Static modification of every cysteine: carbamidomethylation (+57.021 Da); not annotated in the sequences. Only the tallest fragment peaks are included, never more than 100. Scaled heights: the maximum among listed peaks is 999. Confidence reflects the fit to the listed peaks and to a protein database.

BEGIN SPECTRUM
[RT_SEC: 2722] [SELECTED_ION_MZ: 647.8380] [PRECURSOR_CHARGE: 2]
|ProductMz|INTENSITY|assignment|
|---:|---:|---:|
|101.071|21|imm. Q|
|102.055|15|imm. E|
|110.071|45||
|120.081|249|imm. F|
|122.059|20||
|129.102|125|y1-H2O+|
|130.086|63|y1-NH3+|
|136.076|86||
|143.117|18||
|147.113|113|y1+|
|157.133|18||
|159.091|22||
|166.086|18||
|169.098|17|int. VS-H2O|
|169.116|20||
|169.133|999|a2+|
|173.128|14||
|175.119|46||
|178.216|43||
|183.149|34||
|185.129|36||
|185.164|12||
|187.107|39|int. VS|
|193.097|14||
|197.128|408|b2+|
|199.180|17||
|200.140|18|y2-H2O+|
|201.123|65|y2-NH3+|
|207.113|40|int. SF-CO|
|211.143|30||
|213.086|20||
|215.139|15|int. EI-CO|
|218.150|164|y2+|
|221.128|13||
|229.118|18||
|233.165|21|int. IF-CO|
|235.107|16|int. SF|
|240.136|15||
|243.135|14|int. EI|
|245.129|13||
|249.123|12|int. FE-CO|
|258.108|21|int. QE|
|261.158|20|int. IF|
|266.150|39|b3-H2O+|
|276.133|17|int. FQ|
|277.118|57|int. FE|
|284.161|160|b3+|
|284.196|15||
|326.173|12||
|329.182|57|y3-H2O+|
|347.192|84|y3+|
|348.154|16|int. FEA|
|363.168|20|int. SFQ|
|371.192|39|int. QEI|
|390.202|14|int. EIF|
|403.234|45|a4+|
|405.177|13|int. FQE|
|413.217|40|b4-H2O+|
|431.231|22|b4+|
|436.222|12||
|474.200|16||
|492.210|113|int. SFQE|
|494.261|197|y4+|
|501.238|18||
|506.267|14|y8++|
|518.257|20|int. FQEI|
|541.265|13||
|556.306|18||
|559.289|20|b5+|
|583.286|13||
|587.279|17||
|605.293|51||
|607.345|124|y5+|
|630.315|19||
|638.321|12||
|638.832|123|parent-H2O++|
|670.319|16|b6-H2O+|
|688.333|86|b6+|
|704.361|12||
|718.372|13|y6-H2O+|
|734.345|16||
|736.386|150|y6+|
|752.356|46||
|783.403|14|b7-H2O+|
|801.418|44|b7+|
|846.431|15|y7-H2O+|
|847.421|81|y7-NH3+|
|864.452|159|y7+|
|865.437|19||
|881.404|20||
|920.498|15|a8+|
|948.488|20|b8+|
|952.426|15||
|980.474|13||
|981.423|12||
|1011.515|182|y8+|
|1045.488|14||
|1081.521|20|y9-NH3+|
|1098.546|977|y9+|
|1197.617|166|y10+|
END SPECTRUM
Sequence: PVSFQEIFEAK
Confidence: high, 99%
Theoretical neutral mass: 1293.6605 Da; Error: +0.7 ppm; Backbone bonds with an ion: 10 of 10; Neutral mass: 1293.661 Da; Specificity: one end was not made by the enzyme

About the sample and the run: Experimental condition: run type: standard; material: synthetic tryptic peptide pool. Measured on Orbitrap Fusion ETD (HCD). These are synthetic peptides, not a digest.